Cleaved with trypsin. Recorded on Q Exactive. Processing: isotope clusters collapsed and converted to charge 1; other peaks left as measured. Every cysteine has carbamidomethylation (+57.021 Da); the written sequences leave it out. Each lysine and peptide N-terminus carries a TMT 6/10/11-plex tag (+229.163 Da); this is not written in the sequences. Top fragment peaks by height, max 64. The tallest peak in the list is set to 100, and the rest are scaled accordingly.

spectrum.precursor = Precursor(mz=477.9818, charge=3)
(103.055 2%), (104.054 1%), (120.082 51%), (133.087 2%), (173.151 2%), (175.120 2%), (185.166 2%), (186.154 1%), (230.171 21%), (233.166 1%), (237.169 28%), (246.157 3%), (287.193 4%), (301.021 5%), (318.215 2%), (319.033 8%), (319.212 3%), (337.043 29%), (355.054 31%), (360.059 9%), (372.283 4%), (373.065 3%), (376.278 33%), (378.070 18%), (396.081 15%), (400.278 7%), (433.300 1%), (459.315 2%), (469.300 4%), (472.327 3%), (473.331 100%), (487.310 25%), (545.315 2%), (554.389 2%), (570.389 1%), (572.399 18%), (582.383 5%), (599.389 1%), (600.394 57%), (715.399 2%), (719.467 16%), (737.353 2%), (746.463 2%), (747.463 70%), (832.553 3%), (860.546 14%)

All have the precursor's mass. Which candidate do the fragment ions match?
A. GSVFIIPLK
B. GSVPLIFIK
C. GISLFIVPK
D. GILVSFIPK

C
The counts of b and y ions that match are 2 for A, 2 for B, 11 for C and 5 for D.

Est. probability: 99%
Interpreted peaks: y_1 376.28 | y_2 473.33 | y_2++ 237.17 | y_3 572.40 | y_5 832.55 | b_1 287.19 | b_2 400.28 | b_3 487.31 | b_4 600.39 | b_5 747.46 | b_6 860.55 | y_3-H2O 554.39 | b_3-H2O 469.30 | b_4-H2O 582.38 | a_2 372.28 | a_3 459.32 | a_5 719.47 | F immonium 120.08 | intact tag 230.17